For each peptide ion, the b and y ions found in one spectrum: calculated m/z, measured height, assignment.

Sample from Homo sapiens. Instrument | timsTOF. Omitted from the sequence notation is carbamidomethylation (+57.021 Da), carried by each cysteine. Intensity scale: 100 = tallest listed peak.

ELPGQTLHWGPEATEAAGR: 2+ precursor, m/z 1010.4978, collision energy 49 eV
> mz 604.305 abund 69 "y6"
> mz 901.437 abund 99 "y9"
> mz 958.459 abund 100 "y10"
> mz 1062.537 abund 33 "b9"
> mz 1281.597 abund 24 "y12"

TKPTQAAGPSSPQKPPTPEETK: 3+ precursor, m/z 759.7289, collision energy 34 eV
> mz 248.160 abund 97 "y2"
> mz 626.333 abund 48 "y11^2+"
> mz 801.399 abund 17 "y7"
> mz 825.920 abund 56 "y16^2+"
> mz 898.452 abund 35 "y8"
> mz 925.468 abund 74 "y18^2+"
> mz 975.992 abund 34 "y19^2+"
> mz 1024.518 abund 79 "y20^2+"
> mz 1026.521 abund 44 "b11"
> mz 1154.605 abund 100 "y10"

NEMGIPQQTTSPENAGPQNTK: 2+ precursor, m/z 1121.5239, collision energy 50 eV
> mz 375.133 abund 25 "b3"
> mz 432.155 abund 100 "b4"
> mz 545.239 abund 95 "b5"
> mz 587.315 abund 78 "y5"
> mz 644.336 abund 51 "y6"
> mz 715.373 abund 59 "y7"
> mz 829.416 abund 45 "y8"
> mz 898.409 abund 45 "b8"
> mz 999.456 abund 9 "b9"
> mz 1055.512 abund 51 "y10"
> mz 1142.544 abund 48 "y11"
> mz 1187.536 abund 44 "b11"
> mz 1697.809 abund 46 "y16"

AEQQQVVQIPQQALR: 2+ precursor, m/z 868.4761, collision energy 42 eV
> mz 329.146 abund 86 "b3"
> mz 457.204 abund 79 "b4"
> mz 487.299 abund 80 "y4"
> mz 585.263 abund 65 "b5"
> mz 684.331 abund 23 "b6"
> mz 712.410 abund 100 "y6"
> mz 783.400 abund 63 "b7"
> mz 825.494 abund 34 "y7"
> mz 911.458 abund 60 "b8"
> mz 953.553 abund 21 "y8"
> mz 1024.542 abund 28 "b9"
> mz 1052.621 abund 64 "y9"
> mz 1151.690 abund 51 "y10"
> mz 1377.712 abund 10 "b12"

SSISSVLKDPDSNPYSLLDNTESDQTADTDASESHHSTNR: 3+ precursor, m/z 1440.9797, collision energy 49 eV
> mz 477.242 abund 100 "y4"
> mz 751.359 abund 93 "y6"
> mz 1054.466 abund 60 "y9"
> mz 1125.503 abund 63 "y10"
> mz 1129.573 abund 30 "b11"
> mz 1151.974 abund 73 "y21^2+"

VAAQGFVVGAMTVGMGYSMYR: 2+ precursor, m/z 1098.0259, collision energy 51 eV
> mz 427.230 abund 85 "b5"
> mz 556.255 abund 63 "y4"
> mz 574.298 abund 100 "b6"
> mz 673.367 abund 34 "b7"
> mz 772.435 abund 88 "b8"
> mz 776.340 abund 56 "y6"
> mz 829.457 abund 53 "b9"
> mz 900.494 abund 81 "b10"
> mz 907.380 abund 59 "y7"
> mz 964.402 abund 96 "y8"
> mz 1063.470 abund 34 "y9"
> mz 1164.518 abund 36 "y10"
> mz 1231.650 abund 96 "b13"
> mz 1295.558 abund 56 "y11"
> mz 1366.595 abund 70 "y12"
> mz 1522.685 abund 45 "y14"

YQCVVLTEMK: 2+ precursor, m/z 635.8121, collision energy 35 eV
> mz 292.129 abund 100 "b2"
> mz 407.196 abund 28 "y3"
> mz 452.160 abund 34 "b3"
> mz 508.244 abund 42 "y4"
> mz 621.328 abund 53 "y5"
> mz 650.297 abund 37 "b5"
> mz 720.396 abund 33 "y6"
> mz 763.381 abund 46 "b6"
> mz 819.464 abund 41 "y7"
> mz 979.495 abund 42 "y8"
> mz 993.471 abund 20 "b8"

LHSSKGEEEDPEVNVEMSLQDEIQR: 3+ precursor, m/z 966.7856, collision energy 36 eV
> mz 303.178 abund 66 "y2"
> mz 416.262 abund 65 "y3"
> mz 545.304 abund 64 "y4"
> mz 560.277 abund 100 "y9^2+"
> mz 605.273 abund 76 "b11^2+"
> mz 660.331 abund 86 "y5"
> mz 669.794 abund 76 "b12^2+"
> mz 719.328 abund 64 "b13^2+"
> mz 776.350 abund 61 "b14^2+"
> mz 788.390 abund 83 "y6"
> mz 825.884 abund 74 "b15^2+"
> mz 890.405 abund 49 "b16^2+"
> mz 893.936 abund 22 "y15^2+"
> mz 901.474 abund 75 "y7"
> mz 955.925 abund 38 "b17^2+"
> mz 988.506 abund 88 "y8"
> mz 997.458 abund 65 "b9"
> mz 999.441 abund 50 "b18^2+"
> mz 1055.984 abund 64 "b19^2+"
> mz 1119.546 abund 20 "y9"
> mz 1120.013 abund 93 "b20^2+"
> mz 1242.048 abund 79 "b22^2+"
> mz 1248.589 abund 21 "y10"
> mz 1324.603 abund 64 "y23^2+"

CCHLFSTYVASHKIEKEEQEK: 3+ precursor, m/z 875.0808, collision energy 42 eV
> mz 458.127 abund 100 "b3"
> mz 662.299 abund 64 "y5"
> mz 917.424 abund 73 "b15^2+"
> mz 953.481 abund 79 "y16^2+"
> mz 1027.016 abund 89 "y17^2+"
> mz 1083.557 abund 41 "y18^2+"

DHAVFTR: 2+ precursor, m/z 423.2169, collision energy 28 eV
> mz 253.093 abund 14 "b2"
> mz 276.167 abund 4 "y2"
> mz 324.130 abund 13 "b3"
> mz 423.199 abund 4 "b4"
> mz 423.235 abund 17 "y3"
> mz 522.303 abund 37 "y4"
> mz 570.267 abund 3 "b5"
> mz 593.341 abund 100 "y5"
> mz 671.315 abund 5 "b6"
> mz 730.399 abund 3 "y6"